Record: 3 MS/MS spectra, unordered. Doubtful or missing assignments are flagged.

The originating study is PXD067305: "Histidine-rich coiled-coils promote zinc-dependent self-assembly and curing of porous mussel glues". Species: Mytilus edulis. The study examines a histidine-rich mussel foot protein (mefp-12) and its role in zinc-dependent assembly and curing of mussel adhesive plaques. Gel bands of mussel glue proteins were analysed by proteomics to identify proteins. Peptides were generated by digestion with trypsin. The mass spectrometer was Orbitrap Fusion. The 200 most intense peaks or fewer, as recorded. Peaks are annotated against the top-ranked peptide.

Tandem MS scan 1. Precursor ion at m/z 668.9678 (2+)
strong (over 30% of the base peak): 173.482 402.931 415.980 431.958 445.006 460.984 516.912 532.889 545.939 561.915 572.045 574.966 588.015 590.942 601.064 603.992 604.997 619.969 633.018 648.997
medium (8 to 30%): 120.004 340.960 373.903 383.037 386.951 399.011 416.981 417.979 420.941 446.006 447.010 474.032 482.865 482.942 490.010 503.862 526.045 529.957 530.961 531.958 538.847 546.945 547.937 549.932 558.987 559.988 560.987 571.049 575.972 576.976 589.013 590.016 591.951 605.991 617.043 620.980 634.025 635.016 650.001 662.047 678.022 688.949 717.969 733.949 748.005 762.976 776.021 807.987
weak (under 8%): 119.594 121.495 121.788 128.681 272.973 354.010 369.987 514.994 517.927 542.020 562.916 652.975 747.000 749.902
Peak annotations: nothing assigned
Match: no peptide assigned

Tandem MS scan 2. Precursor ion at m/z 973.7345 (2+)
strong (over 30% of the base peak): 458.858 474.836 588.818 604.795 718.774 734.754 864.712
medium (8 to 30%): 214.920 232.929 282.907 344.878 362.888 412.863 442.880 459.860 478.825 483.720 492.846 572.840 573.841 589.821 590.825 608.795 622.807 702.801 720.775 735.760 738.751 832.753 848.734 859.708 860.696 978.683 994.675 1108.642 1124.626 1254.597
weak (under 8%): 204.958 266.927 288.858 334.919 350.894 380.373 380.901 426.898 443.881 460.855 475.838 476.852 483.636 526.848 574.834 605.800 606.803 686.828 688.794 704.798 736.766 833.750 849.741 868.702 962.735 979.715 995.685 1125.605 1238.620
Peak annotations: nothing assigned
Match: no reliable match

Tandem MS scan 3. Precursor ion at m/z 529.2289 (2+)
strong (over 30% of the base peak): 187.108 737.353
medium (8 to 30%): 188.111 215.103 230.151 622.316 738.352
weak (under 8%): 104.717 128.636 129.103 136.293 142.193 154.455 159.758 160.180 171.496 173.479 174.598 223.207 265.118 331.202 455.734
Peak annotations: nothing assigned
Match: not identified